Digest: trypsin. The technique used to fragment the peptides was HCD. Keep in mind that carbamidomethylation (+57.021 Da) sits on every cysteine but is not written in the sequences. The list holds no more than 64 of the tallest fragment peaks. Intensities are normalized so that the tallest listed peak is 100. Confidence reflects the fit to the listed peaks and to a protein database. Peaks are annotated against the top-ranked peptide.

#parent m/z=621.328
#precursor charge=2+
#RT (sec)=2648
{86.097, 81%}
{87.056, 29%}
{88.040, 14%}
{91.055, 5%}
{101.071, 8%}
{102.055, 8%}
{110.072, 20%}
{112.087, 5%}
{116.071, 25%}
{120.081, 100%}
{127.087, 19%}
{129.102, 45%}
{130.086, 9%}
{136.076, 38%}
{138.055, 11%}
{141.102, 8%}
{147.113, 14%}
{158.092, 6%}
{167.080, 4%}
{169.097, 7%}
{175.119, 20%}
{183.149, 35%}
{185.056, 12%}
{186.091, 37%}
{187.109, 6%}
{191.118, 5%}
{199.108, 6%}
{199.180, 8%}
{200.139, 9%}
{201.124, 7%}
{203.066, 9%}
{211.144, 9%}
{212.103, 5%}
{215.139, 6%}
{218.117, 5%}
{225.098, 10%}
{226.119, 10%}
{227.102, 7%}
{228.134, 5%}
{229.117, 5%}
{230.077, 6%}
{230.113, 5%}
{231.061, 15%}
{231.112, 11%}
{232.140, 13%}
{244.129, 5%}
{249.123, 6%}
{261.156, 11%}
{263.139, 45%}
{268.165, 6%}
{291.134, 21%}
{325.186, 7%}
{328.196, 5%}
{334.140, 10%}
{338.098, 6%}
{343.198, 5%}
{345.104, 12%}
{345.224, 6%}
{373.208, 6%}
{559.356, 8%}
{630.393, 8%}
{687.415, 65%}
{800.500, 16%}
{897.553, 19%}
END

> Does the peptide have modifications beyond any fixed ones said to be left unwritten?
No.

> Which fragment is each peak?
y1+ +R (175.12) | y2+ +G (232.14) | y3+ +I (345.22) | y5+ +TL (559.36) | y6+ +A (630.39) | y7+ +G (687.42) | y8+ +I (800.50) | y9+ +P (897.55) | b2+ +DD (231.06) | b3+ +N (345.10) | y1-NH3+ (158.09) | y3-NH3+ (328.20) | a1+ (88.04) | a2+ (203.07) | int GAT-H2O (212.10) | int GAT (230.11) | int PIG (268.17) | int NPI (325.19) | int IGAT (343.20) | imm(L/I) (86.10) | imm(N) (87.06) | imm(R-NH3) (112.09)

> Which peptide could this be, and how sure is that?
DDNPIGATLIGR - 0.99

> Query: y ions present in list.
y1, y2, y3, y5, y6, y7, y8 and y9.

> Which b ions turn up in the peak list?
b2 and b3.

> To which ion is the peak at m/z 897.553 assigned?
m/z 897.553, ion y9+, the last 9 residues (PIGATLIGR), charge 1+.